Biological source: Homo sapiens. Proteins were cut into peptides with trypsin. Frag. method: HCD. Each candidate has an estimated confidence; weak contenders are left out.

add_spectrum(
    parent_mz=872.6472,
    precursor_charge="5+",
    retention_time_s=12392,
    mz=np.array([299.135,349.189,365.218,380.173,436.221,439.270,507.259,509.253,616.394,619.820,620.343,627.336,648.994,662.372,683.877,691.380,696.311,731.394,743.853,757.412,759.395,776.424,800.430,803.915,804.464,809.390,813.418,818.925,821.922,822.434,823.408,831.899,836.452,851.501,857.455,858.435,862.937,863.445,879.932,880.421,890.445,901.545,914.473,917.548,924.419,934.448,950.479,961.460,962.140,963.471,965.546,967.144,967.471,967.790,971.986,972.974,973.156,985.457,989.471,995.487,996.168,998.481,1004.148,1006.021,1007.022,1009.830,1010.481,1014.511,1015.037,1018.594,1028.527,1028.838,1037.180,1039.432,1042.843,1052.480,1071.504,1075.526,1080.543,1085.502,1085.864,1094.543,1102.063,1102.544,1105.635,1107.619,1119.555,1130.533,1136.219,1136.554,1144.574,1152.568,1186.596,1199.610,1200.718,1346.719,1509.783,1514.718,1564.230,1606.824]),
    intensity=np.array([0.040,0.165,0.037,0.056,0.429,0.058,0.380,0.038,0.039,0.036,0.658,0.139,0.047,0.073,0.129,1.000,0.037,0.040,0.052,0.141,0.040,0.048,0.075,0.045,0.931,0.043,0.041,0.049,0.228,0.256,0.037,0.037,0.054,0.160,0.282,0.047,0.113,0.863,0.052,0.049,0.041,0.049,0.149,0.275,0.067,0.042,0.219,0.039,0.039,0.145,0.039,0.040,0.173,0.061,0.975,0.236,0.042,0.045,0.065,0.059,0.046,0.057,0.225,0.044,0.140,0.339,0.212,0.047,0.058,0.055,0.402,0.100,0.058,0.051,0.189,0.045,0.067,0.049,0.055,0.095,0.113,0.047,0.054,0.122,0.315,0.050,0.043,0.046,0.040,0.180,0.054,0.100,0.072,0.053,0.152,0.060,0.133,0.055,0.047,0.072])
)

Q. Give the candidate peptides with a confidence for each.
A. {"[Carbamyl]-AITKYGVKPHDIFEANDLFENTNHTQVQSTLLALASMAK": "98%"}

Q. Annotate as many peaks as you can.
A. 349.189 [y3]; 436.221 [y4]; 507.259 [y5]; 691.380 [y7]; 804.464 [y8]; 917.548 [y9]; 1018.594 [y10]; 1105.635 [y11]; 998.481 [y27^3]; 620.343 [b5]; 776.424 [b7]; 627.336 [b11^2]; 683.877 [b12^2]; 757.412 [b13^2]; 821.922 [b14^2]; 857.455 [b15^2]; 914.473 [b16^2]; 971.986 [b17^2]; 1028.527 [b18^2]; 1102.063 [b19^2]; 967.144 [b25^3]; 1009.830 [b26^3]; 1042.843 [b27^3]; 1006.021 [y19-NH3^2]; 439.270 [b4-H2O]; 759.395 [b7-NH3]; 813.418 [b14-NH3^2]; 963.471 [b17-NH3^2]

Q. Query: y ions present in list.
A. y3, y4, y5, y7, y8, y9, y10, y11 and y27.